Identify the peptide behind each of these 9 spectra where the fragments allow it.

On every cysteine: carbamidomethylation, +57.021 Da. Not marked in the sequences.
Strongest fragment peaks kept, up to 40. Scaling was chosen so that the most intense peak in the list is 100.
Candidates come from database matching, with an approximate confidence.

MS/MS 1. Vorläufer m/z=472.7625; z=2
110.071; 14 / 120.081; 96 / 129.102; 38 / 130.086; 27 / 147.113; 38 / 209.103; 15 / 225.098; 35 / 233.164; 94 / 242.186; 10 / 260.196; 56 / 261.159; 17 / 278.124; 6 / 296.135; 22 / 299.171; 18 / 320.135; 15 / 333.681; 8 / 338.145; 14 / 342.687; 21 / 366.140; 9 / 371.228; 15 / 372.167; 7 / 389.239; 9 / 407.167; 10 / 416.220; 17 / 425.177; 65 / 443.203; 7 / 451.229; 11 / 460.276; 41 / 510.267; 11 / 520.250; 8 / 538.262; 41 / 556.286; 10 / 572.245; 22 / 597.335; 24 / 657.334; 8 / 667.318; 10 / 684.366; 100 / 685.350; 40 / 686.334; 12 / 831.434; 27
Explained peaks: 110.071 -> Imm-H, 120.081 -> Imm-F, 129.102 -> y1-H2O, 130.086 -> y1-NH3, 147.113 -> y1, 209.103 -> internal HA, 225.098 -> internal SH, 233.164 -> a2, 242.186 -> y2-H2O, 260.196 -> y2, 261.159 -> b2, 278.124 -> internal SHA-H2O, 296.135 -> internal SHA, 299.171 -> y5^2+, 320.135 -> internal HAE-H2O, 333.681 -> y6-H2O^2+, 338.145 -> internal HAE, 342.687 -> y6^2+, 371.228 -> y3-H2O, 372.167 -> internal FSH, 389.239 -> y3, 416.220 -> y7^2+, 425.177 -> internal SHAE, 443.203 -> internal FSHA, 451.229 -> internal HAEI, 460.276 -> y4, 556.286 -> b5, 597.335 -> y5, 667.318 -> b6-H2O, 684.366 -> y6, 831.434 -> y7
Assignment: LFSHAEIK
Match confidence: very high
Alternatives: none close
Chemical formula: C44H69N11O12 | Theoretical neutral mass: 943.5127 Da | Share of listed intensity explained: 85% | Bond coverage: 7 of 7 | Species: Homo sapiens | Observed mass: 943.510 Da

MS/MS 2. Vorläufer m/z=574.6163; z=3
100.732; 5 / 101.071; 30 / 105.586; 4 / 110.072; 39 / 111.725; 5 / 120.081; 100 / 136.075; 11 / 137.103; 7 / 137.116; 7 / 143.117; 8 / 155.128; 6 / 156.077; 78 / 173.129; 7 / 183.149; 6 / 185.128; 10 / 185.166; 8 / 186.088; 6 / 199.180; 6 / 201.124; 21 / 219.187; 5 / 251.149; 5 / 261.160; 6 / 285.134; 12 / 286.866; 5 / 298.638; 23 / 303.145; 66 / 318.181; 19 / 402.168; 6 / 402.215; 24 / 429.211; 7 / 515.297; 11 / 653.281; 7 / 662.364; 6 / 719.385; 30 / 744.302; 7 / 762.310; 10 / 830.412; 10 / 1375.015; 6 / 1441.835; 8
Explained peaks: 101.071 -> Imm-Q, 110.072 -> Imm-H, 120.081 -> Imm-F, 156.077 -> y1, 173.129 -> a2, 186.088 -> internal QG, 201.124 -> b2, 261.160 -> internal FL, 285.134 -> y2-H2O, 303.145 -> y2, 318.181 -> internal GFL, 402.215 -> y3, 515.297 -> y4, 662.364 -> y5, 719.385 -> y6, 744.302 -> b7-H2O, 762.310 -> b7, 830.412 -> y7-NH3
Assignment: LSDQCTGLQGFLVFH
Match confidence: very high
Alternatives: none close
Chemical formula: C77H116N20O23S | Theoretical neutral mass: 1720.8243 Da | Share of listed intensity explained: 76% | Bond coverage: 8 of 14 | Species: Homo sapiens | Observed mass: 1720.827 Da

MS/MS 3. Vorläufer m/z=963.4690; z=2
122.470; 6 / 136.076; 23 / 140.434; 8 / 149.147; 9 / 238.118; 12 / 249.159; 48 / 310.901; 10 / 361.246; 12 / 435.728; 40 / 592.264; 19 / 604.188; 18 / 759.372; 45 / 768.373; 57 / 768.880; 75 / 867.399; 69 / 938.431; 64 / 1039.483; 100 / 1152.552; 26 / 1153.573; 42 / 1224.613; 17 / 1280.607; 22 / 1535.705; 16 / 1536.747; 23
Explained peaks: 136.076 -> Imm-Y, 249.159 -> a2, 592.264 -> y5, 759.372 -> y15-H2O^2+, 768.373 -> y15^2+, 768.880 -> y15^2+ isotope, 867.399 -> y7, 938.431 -> y8, 1039.483 -> y9, 1152.552 -> y10, 1280.607 -> y12
Assignment: LYNPGTGALTAFQNSSER
Match confidence: high
Alternatives: none close
Chemical formula: C83H128N24O29 | Theoretical neutral mass: 1924.9279 Da | Share of listed intensity explained: 72% | Bond coverage: 7 of 17 | Species: Homo sapiens | Observed mass: 1924.923 Da

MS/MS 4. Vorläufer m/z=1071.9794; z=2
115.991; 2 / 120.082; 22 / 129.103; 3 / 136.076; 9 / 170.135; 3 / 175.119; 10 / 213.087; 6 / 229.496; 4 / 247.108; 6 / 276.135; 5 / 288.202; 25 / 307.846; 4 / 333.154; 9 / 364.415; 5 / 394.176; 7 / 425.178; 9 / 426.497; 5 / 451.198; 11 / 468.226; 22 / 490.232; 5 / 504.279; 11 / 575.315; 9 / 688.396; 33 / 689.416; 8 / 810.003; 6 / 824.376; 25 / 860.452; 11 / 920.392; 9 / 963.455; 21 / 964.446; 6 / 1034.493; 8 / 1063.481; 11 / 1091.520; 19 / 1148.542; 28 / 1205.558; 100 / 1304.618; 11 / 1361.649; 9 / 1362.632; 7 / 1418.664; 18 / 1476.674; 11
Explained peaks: 120.082 -> Imm-F, 136.076 -> Imm-Y, 175.119 -> y1, 276.135 -> b3, 288.202 -> y2, 504.279 -> y4, 575.315 -> y5, 688.396 -> y6, 824.376 -> y18^2+, 860.452 -> y8, 920.392 -> b11-H2O, 1063.481 -> precursor-NH3^2+, 1091.520 -> y10, 1148.542 -> y11, 1205.558 -> y12, 1361.649 -> y14, 1418.664 -> y15
Assignment: AFGYGN[Deamidated]GGGVGGGACGDLASEIR
Match confidence: moderate
Alternatives: AFGYGN[Deamidated]GGGGVGGACGDLASEIR [very low]
Observed mass: 2141.944 Da

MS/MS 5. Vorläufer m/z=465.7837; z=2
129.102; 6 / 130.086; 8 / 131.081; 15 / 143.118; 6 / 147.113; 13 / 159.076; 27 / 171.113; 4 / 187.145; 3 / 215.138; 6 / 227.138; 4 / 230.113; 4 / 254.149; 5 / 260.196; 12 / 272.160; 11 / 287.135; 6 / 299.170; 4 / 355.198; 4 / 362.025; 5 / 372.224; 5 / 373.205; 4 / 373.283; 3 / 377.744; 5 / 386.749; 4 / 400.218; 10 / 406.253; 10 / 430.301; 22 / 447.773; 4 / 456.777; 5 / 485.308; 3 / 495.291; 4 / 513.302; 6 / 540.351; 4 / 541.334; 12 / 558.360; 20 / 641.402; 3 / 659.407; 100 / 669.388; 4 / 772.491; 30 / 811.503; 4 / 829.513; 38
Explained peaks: 129.102 -> y1-H2O, 130.086 -> y1-NH3, 131.081 -> a2, 143.118 -> internal GL-CO, 147.113 -> y1, 159.076 -> b2, 171.113 -> internal GL, 187.145 -> internal LT-CO, 215.138 -> internal LT, 230.113 -> internal TQ, 254.149 -> b3-H2O, 260.196 -> y2, 272.160 -> b3, 287.135 -> internal TQG, 299.170 -> internal QGL, 355.198 -> b4-H2O, 373.205 -> b4, 373.283 -> y3, 377.744 -> y7-H2O^2+, 386.749 -> y7^2+, 400.218 -> internal GLTQ, 406.253 -> y8-H2O^2+, 430.301 -> y4, 456.777 -> precursor-H2O^2+, 541.334 -> y5-NH3, 558.360 -> y5, 641.402 -> y6-H2O, 659.407 -> y6, 772.491 -> y7, 811.503 -> y8-H2O, 829.513 -> y8
Assignment: TGLTQGLLK
Match confidence: very high
Alternatives: none close
Chemical formula: C41H75N11O13 | Theoretical neutral mass: 929.5546 Da | Share of listed intensity explained: 91% | Bond coverage: 8 of 8 | Species: Homo sapiens | Observed mass: 929.553 Da

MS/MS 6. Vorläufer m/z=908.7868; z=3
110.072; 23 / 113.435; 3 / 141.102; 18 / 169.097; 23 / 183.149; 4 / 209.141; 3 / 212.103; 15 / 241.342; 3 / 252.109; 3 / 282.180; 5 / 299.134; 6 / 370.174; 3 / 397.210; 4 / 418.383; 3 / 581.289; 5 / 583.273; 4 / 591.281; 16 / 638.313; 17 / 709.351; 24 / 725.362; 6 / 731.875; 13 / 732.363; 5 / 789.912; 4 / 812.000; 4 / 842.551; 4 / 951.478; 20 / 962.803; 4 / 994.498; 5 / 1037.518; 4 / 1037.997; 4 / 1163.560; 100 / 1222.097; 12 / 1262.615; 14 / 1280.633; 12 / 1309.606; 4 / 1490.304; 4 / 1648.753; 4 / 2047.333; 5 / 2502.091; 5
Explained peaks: 110.072 -> Imm-H, 141.102 -> a2, 169.097 -> b2, 212.103 -> internal PN, 252.109 -> internal NH, 282.180 -> b3, 299.134 -> internal PNS, 370.174 -> internal PNSA, 397.210 -> y3, 581.289 -> y5, 583.273 -> internal PDLEAG, 638.313 -> y6, 709.351 -> y7, 731.875 -> b15^2+, 951.478 -> y9, 994.498 -> b11-NH3, 1037.518 -> y20^2+, 1163.560 -> y11, 1222.097 -> y24^2+, 1262.615 -> y12, 1280.633 -> b26-H2O^2+
Assignment: APLPNSASVSSSLNHVPDLEAGPSSYK
Match confidence: high
Alternatives: none close
Chemical formula: C118H186N32O42 | Theoretical neutral mass: 2723.3402 Da | Share of listed intensity explained: 80% | Bond coverage: 10 of 26 | Species: Homo sapiens | Observed mass: 2723.339 Da

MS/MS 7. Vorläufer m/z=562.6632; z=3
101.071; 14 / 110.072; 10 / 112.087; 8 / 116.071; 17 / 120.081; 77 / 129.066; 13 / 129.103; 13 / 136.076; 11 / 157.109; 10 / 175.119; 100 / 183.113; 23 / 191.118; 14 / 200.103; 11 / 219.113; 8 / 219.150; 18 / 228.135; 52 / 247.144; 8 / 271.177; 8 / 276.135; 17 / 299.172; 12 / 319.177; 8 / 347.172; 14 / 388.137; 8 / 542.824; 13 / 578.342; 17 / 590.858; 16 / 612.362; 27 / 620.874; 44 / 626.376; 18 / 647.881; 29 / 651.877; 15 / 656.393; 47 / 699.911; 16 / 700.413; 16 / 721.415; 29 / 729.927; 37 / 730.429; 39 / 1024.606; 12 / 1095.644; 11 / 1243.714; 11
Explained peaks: 101.071 -> a2, 112.087 -> Imm-R-NH3, 120.081 -> Imm-F, 129.066 -> b2, 157.109 -> y1-H2O, 175.119 -> y1, 191.118 -> internal FA-CO, 200.103 -> internal AGA, 219.113 -> internal FA, 219.150 -> internal VF-CO, 228.135 -> b3, 247.144 -> internal VF, 276.135 -> internal FAG, 299.172 -> internal AGAV, 347.172 -> internal FAGA, 612.362 -> y11-NH3^2+, 620.874 -> y11^2+, 647.881 -> y12-NH3^2+, 656.393 -> y12^2+, 721.415 -> y13-NH3^2+, 729.927 -> y13^2+, 730.429 -> y13^2+ isotope
Assignment: GAVFAGAVVAAVRWRR
Match confidence: high
Alternatives: none close
Chemical formula: C77H124N26O17 | Theoretical neutral mass: 1684.9638 Da | Share of listed intensity explained: 72% | Bond coverage: 5 of 15 | Observed mass: 1684.968 Da

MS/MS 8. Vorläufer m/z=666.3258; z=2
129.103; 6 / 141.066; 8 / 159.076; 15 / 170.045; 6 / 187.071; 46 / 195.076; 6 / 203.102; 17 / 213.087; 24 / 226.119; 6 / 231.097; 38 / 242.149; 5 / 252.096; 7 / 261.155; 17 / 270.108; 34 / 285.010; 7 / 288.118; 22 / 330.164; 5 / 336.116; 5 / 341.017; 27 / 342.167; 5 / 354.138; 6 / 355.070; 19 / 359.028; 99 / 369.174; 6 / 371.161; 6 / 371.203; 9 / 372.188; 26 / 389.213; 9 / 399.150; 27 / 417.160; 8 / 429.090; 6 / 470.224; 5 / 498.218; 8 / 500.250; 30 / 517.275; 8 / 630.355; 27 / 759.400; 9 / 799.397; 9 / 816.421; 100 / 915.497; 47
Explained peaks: 129.103 -> y1-H2O, 159.076 -> a2, 187.071 -> b2, 203.102 -> internal ET-CO, 213.087 -> internal ET-H2O, 231.097 -> internal ET, 242.149 -> internal IQ, 261.155 -> y2, 270.108 -> b3-H2O, 288.118 -> b3, 330.164 -> internal TEV, 371.203 -> y6-H2O^2+, 372.188 -> y3-NH3, 389.213 -> y3, 399.150 -> b4-H2O, 417.160 -> b4, 498.218 -> b5-H2O, 500.250 -> y4-NH3, 517.275 -> y4, 630.355 -> y5, 759.400 -> y6, 799.397 -> y7-NH3, 816.421 -> y7, 915.497 -> y8
Assignment: GETEVGEIQQNK
Match confidence: very high
Alternatives: none close
Chemical formula: C54H90N16O23 | Theoretical neutral mass: 1330.6365 Da | Share of listed intensity explained: 71% | Bond coverage: 9 of 11 | Species: Homo sapiens | Observed mass: 1330.637 Da

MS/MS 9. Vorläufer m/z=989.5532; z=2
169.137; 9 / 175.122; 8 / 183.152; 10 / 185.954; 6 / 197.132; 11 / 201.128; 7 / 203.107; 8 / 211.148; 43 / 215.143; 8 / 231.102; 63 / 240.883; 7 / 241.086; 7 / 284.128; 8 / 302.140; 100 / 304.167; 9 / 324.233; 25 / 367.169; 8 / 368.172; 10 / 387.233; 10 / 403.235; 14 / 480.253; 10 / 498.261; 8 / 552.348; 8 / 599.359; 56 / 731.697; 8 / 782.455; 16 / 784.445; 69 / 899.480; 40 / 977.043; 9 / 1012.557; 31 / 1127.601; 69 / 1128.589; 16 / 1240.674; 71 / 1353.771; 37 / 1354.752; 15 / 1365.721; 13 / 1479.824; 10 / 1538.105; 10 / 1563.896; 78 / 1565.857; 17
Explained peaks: 169.137 -> internal PV-CO, 175.122 -> y1, 183.152 -> internal LP-CO, 197.132 -> internal PV, 203.107 -> a2, 211.148 -> internal LP, 231.102 -> b2, 284.128 -> b3-H2O, 302.140 -> b3, 304.167 -> y2, 324.233 -> internal LPL, 403.235 -> y3, 552.348 -> internal PLLLD, 599.359 -> y5, 782.455 -> y14^2+, 784.445 -> y7, 899.480 -> y8, 1012.557 -> y9, 1127.601 -> y10, 1240.674 -> y11, 1353.771 -> y12, 1563.896 -> y14
Assignment: TEALPLLLDLDGQPVVER
Match confidence: very high
Alternatives: none close
Chemical formula: C88H148N22O29 | Theoretical neutral mass: 1977.0783 Da | Share of listed intensity explained: 81% | Bond coverage: 13 of 17 | Species: Homo sapiens | Observed mass: 1977.092 Da

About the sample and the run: This sample is of Homo sapiens origin. The fragments were produced by HCD.